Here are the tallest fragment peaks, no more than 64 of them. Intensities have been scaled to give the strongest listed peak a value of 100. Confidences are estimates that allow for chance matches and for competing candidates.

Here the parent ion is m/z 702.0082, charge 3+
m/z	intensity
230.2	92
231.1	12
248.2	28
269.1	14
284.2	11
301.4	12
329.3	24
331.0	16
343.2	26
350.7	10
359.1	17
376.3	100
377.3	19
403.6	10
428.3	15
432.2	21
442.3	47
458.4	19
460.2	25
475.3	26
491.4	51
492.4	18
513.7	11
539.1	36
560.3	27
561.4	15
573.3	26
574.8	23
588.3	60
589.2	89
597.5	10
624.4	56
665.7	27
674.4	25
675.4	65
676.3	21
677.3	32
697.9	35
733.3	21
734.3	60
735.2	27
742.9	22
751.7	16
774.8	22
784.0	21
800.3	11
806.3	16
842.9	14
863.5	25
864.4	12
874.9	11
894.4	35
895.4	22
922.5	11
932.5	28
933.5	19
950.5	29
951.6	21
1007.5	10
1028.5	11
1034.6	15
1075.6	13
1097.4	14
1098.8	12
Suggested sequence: (tmt)-GMGLSMGSM(ox)IC(cam)GWDK(tmt) (secure)
Modifications: a TMT 6/10/11-plex tag on the N-terminus, oxidation on M9, carbamidomethylation on C11 and a TMT 6/10/11-plex tag on K15 | Chemical formula: C83[13C]8H148N20[15N]2O26S4 | Bonds covered: 11 of 14 | Protein match: Proteasome subunit beta type-8 (Psmb8, P28063) | Residues: 164-178 | Organism: Mus musculus | Measured neutral mass: 2103.003 Da | Order not shown by the fragments: G1-G3, M6-G7
Matched peaks:
- 376.3: y1
- 377.3: y1 13C
- 432.2: b7(2+)
- 475.3: b3
- 491.4: y2
- 492.4: y2 13C
- 588.3: b4
- 675.4: b5
- 676.3: b5 13C
- 677.3: y3
- 734.3: y4
- 735.2: y4 13C
- 806.3: b6 or y12-H2O(2+)
- 863.5: b7
- 864.4: b7 13C
- 894.4: y5
- 895.4: y5 13C
- 950.5: b8
- 951.6: b8 13C
- 1007.5: y6
- 1097.4: b9

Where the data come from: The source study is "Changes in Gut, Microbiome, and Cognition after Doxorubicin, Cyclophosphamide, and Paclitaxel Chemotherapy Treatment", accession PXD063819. Sample origin: Mus musculus. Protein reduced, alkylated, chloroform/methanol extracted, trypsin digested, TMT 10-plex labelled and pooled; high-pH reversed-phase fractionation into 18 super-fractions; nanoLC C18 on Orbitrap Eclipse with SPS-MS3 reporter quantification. The peptides come from proteins digested with trypsin. The mass spectrometer used for acquisition was Orbitrap Eclipse. Low-resolution MS/MS; allow 0.5 m/z on fragment masses.